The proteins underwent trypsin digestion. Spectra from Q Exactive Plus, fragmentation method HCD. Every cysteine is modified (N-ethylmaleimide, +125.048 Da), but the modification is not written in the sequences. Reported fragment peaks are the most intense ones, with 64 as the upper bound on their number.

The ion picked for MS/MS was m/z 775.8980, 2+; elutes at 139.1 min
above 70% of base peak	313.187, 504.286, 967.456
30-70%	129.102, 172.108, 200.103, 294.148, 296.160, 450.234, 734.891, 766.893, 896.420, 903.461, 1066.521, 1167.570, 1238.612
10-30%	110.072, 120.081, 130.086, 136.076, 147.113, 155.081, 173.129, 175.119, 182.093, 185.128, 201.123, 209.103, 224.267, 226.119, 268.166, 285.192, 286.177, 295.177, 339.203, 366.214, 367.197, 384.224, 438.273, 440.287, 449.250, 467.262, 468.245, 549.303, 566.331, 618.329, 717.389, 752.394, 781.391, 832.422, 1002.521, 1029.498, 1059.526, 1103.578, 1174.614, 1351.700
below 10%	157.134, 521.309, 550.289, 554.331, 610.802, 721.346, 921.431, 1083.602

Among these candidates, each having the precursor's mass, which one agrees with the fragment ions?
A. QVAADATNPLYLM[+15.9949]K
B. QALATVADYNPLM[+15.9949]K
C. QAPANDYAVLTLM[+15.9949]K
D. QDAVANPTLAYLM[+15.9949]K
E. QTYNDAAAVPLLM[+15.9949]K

Choice B (QALATVADYNPLM[+15.9949]K). b and y ions with a match: 2 for A, 14 for B, 4 for C, 2 for D and 2 for E.

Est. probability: 0.99
Fragment annotation: 967.456 is y8+; 313.187 is b3+; 504.286 is y4+; 200.103 is b2+; 1066.521 is y9+; 1167.570 is y10+; 296.160 is b3-NH3+; 129.102 is y1-H2O+; 766.893 is prec-H2O++; 1238.612 is y11+; 903.461 is y8-CH4SO+; 294.148 is y2+; 896.420 is y7+; 172.108 is a2+; 440.287 is y4-CH4SO+; 1103.578 is y10-CH4SO+; 366.214 is b4-H2O+; 781.391 is y6+; 1351.700 is y12+; 147.113 is y1+; 1002.521 is y9-CH4SO+; 185.128 is int. AL; 367.197 is b4-NH3+; 182.093 is b2-H2O+; 268.166 is int. LAT-H2O; 384.224 is b4+; 717.389 is y6-CH4SO+; 467.262 is b5-H2O+; 136.076 is Y immonium; 1174.614 is y11-CH4SO+; 1029.498 is b10-H2O+; 618.329 is y5+; 832.422 is y7-CH4SO+; 566.331 is b6-H2O+; 468.245 is b5-NH3+; 295.177 is b3-H2O+; 173.129 is int. TV-CO; 752.394 is b8-H2O+; 130.086 is y1-NH3+; 201.123 is int. TV; 286.177 is int. LAT; 285.192 is a3+; 610.802 is y11-H2O++; 554.331 is y5-CH4SO+; 157.134 is int. AL-CO